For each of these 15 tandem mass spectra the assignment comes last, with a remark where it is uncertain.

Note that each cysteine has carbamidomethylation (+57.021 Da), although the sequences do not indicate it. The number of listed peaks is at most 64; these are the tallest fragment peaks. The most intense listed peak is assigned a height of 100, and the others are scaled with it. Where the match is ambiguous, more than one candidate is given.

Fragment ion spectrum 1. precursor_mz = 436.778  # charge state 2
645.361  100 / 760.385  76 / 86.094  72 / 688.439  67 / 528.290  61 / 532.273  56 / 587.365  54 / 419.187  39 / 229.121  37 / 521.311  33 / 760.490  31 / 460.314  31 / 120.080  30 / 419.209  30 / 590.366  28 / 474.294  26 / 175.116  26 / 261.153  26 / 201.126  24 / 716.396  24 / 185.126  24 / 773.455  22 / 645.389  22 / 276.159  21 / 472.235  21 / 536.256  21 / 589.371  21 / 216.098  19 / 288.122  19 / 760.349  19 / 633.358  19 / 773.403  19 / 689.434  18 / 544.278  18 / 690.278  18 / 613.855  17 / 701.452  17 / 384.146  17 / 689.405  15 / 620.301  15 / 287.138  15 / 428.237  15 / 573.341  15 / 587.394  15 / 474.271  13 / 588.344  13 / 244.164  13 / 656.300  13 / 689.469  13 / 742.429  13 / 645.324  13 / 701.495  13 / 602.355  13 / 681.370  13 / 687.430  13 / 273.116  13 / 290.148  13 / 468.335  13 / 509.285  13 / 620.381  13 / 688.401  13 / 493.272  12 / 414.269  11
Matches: no confident match

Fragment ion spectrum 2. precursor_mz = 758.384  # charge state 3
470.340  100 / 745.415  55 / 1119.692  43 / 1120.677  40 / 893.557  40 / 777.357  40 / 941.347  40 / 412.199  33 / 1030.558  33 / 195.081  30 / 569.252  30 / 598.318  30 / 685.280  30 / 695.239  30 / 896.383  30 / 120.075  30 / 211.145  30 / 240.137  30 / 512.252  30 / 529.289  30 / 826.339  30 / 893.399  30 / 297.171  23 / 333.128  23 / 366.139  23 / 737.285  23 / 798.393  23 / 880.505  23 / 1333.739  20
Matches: not identified

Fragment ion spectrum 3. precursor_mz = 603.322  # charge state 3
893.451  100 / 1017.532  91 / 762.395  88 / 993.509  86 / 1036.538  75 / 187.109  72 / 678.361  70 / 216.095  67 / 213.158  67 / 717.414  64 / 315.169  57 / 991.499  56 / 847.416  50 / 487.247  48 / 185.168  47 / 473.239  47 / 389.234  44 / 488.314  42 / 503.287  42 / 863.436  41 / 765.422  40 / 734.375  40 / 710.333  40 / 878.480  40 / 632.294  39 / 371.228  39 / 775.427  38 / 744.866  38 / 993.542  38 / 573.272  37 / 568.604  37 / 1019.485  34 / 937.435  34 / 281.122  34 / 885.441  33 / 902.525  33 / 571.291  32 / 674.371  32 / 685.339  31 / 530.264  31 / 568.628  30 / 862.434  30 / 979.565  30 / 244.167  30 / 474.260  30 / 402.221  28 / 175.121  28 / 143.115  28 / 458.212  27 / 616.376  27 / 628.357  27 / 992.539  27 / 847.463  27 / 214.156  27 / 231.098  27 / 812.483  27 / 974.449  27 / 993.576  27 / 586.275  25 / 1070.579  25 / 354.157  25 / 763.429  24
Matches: no confident match

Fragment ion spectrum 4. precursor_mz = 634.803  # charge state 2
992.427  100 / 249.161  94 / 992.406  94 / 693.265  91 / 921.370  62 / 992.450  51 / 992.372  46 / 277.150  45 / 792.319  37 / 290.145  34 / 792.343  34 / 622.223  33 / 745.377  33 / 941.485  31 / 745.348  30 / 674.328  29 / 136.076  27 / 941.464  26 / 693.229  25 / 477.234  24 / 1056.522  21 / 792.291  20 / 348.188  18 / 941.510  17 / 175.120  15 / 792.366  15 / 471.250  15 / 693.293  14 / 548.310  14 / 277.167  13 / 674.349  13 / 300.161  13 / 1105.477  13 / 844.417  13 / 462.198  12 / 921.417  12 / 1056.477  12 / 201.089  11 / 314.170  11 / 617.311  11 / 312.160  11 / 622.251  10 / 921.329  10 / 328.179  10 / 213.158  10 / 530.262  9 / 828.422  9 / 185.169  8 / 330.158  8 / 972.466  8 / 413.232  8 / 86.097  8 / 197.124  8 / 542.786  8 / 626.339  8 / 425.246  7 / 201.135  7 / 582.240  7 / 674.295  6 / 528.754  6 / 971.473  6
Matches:
* YLAEMSYVHR (prob. 30%)
Annotation:
a2 249.16
y8 992.45
b2 277.15
imm Y 136.08
b4 477.23
b3 348.19
y1 175.12
y6 792.37
y7 921.42
internal LAE 314.17
imm L/I 86.10

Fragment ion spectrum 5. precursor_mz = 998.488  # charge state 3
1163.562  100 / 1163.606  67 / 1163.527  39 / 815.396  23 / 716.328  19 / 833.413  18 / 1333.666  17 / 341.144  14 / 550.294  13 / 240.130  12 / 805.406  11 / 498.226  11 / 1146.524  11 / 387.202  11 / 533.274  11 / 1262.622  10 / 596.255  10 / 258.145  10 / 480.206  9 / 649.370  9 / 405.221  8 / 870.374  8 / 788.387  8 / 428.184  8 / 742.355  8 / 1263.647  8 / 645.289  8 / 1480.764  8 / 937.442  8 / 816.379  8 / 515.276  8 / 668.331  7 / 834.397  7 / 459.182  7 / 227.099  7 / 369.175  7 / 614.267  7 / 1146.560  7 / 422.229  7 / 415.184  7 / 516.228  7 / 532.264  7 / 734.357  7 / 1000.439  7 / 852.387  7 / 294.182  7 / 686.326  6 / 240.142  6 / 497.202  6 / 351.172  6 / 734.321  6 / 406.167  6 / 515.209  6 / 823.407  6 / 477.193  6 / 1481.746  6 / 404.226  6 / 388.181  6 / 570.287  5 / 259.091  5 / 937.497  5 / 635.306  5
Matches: unidentified

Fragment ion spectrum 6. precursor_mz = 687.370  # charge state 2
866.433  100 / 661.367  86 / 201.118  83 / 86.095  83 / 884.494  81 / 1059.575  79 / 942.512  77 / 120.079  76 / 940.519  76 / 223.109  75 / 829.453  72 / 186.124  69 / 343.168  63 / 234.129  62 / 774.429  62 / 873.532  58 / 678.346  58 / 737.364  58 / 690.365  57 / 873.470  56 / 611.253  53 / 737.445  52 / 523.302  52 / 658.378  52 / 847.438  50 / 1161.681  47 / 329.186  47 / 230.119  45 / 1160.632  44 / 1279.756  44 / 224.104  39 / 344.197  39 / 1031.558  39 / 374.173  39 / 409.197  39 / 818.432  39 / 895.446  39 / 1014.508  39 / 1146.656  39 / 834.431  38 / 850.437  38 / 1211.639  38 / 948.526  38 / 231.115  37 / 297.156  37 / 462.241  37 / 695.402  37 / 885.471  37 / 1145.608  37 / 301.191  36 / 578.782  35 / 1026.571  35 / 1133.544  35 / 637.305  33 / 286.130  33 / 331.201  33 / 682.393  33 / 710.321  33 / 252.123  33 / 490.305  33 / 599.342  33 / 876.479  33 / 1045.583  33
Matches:
* VENFFTLYNVK (prob. 80%)
Annotation:
imm L/I 86.10
y7 884.49
imm F 120.08
b3 343.17
precursor-H2O^2+ 678.35
y4 523.30
y8 1031.56
b8 1014.51
y9 1145.61
b5 637.31

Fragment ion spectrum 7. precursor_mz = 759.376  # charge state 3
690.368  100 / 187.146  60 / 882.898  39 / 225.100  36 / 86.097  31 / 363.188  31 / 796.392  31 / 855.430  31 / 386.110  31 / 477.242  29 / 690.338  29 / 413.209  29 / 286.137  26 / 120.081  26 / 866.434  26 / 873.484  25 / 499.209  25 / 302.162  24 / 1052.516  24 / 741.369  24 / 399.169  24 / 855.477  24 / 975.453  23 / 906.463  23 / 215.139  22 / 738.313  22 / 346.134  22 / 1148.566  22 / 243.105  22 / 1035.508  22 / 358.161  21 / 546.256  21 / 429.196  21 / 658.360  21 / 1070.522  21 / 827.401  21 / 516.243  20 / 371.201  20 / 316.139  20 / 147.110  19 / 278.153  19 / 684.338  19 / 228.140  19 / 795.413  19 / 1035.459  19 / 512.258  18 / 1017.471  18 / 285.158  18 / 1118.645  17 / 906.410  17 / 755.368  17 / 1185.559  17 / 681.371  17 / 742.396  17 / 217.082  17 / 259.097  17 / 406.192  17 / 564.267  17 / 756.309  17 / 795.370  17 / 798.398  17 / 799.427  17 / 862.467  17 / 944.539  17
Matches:
* EDLNGPFLNQLETDPSLDMK (prob. 65%)
Annotation:
imm L/I 86.10
y6 690.34
imm F 120.08
y10 1148.57
b3 358.16
y1 147.11
y2 278.15
y9 1035.46
y9-H2O 1017.47
y8 906.41
a2 217.08
b7-NH3 756.31

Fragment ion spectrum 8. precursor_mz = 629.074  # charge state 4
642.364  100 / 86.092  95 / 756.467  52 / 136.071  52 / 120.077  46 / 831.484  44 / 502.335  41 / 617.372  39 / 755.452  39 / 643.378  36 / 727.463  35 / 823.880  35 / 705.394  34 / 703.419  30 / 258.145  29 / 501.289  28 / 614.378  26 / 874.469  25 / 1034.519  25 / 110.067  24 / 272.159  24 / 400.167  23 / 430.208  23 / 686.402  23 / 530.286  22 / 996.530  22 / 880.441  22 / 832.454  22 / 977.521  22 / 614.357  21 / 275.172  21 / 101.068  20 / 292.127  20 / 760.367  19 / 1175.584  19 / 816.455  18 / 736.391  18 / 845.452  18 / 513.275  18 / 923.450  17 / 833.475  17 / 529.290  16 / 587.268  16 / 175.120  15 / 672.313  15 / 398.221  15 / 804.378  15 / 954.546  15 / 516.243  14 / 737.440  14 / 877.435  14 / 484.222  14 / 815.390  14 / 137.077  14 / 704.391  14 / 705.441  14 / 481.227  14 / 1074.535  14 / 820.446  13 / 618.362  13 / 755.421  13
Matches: unknown

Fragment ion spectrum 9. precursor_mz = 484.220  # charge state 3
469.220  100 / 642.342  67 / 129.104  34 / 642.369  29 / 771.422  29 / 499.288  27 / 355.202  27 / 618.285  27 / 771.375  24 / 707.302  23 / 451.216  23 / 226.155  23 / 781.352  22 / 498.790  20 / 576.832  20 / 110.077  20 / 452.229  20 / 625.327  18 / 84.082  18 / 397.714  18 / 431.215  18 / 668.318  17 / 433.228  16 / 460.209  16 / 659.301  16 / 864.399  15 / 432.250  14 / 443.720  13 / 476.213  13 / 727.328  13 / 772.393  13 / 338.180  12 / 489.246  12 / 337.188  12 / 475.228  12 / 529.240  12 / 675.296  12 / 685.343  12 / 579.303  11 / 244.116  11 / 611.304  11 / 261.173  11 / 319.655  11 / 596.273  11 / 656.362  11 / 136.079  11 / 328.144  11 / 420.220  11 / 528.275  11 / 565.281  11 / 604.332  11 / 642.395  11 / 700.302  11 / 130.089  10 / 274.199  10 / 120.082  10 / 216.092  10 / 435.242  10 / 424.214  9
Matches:
* TNEEIHSESYNK (prob. 85%)
Bond coverage: 6 of 11
Taxon: Homo sapiens
Annotation:
y1-H2O 129.10
y10^2+ 618.29
b6-NH3 707.30
imm K-NH3 84.08
y7 864.40
y6 727.33
y8^2+ 489.25
y11^2+ 675.30
y3 424.21

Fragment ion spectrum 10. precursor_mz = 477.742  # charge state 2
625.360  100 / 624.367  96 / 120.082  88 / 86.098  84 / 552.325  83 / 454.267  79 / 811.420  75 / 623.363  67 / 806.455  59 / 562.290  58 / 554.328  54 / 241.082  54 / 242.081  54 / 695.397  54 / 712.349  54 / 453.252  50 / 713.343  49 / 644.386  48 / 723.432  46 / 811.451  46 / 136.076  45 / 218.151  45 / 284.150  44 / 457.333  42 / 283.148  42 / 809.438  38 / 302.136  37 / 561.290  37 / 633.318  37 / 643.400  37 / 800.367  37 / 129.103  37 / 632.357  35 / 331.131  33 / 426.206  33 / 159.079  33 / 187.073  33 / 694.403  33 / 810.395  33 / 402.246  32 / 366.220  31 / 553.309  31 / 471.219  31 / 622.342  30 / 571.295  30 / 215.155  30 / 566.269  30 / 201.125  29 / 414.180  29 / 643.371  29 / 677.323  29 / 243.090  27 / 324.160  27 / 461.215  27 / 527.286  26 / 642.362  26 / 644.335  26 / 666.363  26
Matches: no peptide assigned

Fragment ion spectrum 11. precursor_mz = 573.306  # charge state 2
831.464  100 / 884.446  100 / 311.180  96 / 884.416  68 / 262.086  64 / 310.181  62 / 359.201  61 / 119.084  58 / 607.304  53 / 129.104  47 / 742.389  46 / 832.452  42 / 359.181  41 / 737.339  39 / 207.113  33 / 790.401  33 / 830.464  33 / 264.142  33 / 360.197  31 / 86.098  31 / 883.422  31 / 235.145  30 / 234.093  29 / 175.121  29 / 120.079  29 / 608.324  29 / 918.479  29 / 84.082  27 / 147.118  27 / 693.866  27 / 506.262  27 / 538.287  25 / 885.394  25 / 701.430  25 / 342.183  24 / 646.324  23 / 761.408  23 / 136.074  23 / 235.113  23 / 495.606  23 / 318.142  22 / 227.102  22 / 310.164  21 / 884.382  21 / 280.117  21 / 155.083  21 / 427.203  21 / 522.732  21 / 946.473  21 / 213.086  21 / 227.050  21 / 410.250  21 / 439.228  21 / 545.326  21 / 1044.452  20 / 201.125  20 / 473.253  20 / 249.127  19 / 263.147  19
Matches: not identified

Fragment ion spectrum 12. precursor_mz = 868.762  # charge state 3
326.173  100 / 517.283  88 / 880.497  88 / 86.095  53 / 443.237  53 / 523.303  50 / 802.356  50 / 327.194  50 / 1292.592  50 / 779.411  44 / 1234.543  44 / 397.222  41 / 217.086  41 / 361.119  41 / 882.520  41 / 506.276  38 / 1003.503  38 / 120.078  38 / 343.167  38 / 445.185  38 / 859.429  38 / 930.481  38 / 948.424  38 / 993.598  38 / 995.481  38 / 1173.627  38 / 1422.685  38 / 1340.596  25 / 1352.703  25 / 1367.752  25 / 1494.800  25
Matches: no reliable match

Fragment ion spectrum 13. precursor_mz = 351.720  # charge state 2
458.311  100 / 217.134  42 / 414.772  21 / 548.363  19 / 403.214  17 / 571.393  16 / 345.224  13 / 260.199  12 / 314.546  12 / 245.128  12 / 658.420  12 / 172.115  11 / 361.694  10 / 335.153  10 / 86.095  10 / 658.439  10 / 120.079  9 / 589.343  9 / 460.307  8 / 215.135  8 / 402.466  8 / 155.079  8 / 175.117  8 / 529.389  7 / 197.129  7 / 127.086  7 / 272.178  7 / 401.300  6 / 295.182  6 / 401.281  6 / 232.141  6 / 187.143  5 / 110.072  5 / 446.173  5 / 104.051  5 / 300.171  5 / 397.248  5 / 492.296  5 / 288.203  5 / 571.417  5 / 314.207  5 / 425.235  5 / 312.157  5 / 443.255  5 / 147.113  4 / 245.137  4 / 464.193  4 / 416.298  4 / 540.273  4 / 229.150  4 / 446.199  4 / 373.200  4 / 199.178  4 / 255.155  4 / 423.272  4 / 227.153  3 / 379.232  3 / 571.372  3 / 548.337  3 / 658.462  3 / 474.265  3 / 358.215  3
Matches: not identified

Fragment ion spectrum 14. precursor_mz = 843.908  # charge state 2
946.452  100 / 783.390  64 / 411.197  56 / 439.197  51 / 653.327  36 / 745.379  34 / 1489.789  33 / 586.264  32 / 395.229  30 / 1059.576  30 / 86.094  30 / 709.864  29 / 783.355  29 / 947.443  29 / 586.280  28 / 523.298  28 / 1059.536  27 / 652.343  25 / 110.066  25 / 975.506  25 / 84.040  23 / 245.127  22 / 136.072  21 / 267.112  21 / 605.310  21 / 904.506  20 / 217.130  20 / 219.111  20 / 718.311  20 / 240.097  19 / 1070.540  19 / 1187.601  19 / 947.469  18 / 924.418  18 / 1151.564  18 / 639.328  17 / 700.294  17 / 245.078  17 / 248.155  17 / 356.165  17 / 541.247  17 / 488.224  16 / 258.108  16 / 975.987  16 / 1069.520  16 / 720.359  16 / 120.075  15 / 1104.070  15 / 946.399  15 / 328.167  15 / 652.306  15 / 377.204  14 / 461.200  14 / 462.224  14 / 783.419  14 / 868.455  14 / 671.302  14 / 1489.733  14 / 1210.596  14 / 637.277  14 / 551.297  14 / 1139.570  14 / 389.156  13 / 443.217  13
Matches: unassigned

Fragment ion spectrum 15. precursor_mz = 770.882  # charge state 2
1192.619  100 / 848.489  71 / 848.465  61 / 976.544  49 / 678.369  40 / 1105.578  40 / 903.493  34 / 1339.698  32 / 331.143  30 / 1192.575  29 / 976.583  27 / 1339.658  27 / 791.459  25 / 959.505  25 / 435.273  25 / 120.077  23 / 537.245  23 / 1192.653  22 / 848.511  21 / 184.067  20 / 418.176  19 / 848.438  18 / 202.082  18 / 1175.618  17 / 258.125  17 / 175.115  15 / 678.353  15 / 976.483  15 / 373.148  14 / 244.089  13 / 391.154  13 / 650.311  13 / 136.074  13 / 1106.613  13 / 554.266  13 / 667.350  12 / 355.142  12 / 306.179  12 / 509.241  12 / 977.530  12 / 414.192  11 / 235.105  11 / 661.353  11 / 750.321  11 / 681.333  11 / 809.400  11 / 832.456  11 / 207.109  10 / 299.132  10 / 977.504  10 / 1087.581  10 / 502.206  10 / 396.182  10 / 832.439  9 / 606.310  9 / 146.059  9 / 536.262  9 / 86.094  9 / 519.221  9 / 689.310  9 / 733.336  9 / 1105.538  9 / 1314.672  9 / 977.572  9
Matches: not identified

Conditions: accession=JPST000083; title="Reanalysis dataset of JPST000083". Sample from Homo sapiens. Deep proteome profiling of a human induced pluripotent stem cell line by single-shot LC-MS/MS on a two-meter monolithic silica C18 capillary column without prefractionation. there are no experimental groups. The proteins underwent trypsin digestion. The data come from TripleTOF 5600.